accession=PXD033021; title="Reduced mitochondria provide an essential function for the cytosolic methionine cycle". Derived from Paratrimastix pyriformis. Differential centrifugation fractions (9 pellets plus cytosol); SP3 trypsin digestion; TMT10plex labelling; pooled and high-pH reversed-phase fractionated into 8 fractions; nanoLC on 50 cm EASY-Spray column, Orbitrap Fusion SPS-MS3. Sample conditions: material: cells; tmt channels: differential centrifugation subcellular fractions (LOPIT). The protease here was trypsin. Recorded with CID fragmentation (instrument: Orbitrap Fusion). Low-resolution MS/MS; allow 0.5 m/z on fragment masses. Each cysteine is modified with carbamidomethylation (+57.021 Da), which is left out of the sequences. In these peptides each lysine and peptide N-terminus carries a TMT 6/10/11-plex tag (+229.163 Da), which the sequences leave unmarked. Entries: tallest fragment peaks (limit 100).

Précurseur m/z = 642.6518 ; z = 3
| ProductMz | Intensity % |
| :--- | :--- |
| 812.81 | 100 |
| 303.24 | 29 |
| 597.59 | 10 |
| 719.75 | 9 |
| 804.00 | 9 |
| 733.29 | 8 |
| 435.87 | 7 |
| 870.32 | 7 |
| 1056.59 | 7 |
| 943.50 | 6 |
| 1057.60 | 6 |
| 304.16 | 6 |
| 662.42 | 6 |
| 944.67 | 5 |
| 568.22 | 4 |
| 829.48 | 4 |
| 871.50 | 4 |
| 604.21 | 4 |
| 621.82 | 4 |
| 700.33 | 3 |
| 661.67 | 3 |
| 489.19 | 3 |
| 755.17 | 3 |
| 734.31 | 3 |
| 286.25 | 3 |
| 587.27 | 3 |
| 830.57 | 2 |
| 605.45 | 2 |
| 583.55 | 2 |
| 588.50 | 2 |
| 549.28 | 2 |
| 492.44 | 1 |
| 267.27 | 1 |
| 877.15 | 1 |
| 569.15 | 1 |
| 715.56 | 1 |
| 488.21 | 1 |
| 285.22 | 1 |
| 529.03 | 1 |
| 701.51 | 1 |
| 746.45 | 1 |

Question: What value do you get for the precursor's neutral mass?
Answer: 1924.934 Da = 3 × (m/z − 1.00728).

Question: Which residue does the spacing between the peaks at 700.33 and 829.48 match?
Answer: The observed gap, 129.15, agrees with the residue mass of glutamate (E), 129.04.

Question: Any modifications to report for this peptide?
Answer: No, none.

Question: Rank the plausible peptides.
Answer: EEVLENIHEDADQR 99%

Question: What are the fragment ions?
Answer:
ion	m/z
y2+	303.24
y7++	435.87
b2+	488.21
y4+	489.19
b8++	597.59
y5+	604.21
b4+	700.33
b4+ M+1	701.51
y12++ or b10++	719.75
y6+	733.29
y6+ M+1	734.31
b12++	812.81
b5+	829.48
b5+ M+1	830.57
y7+	870.32
y7+ M+1	871.50
b6+	943.50
b7+	1056.59